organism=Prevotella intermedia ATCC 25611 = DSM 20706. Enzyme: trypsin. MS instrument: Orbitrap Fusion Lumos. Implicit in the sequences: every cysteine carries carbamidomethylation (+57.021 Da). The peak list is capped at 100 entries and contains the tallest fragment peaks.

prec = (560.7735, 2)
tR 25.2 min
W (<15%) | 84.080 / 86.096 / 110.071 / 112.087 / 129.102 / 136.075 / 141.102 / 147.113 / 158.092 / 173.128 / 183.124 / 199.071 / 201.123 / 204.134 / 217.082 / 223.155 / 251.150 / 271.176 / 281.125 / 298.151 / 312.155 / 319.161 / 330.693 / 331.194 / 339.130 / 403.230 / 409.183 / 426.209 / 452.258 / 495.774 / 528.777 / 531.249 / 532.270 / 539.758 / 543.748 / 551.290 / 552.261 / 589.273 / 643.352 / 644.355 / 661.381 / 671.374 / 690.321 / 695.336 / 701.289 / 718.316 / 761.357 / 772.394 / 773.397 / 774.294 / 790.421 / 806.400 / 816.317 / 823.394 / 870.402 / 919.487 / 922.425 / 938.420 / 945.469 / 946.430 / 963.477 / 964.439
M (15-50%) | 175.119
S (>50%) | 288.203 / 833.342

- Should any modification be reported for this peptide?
  Yes. Modification entry: an acetaldehyde adduct on the N-terminus.

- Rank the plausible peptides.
  #1 [Delta:H(2)C(2)]-RDQYEDLR	probable

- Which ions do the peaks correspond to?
  86.096 [Imm-L/I], 112.087 [Imm-R-NH3], 136.075 [Imm-Y], 158.092 [y1-NH3], 175.119 [y1], 183.124 [b1], 271.176 [y2-NH3], 281.125 [b2-NH3], 288.203 [y2], 298.151 [b2], 403.230 [y3], 409.183 [b3-NH3], 426.209 [b3], 532.270 [y4], 552.261 [prec-NH3++], 589.273 [b4], 690.321 [a5], 695.336 [y5], 701.289 [b5-NH3], 718.316 [b5], 816.317 [b6-NH3], 823.394 [y6], 833.342 [b6], 938.420 [y7], 946.430 [b7]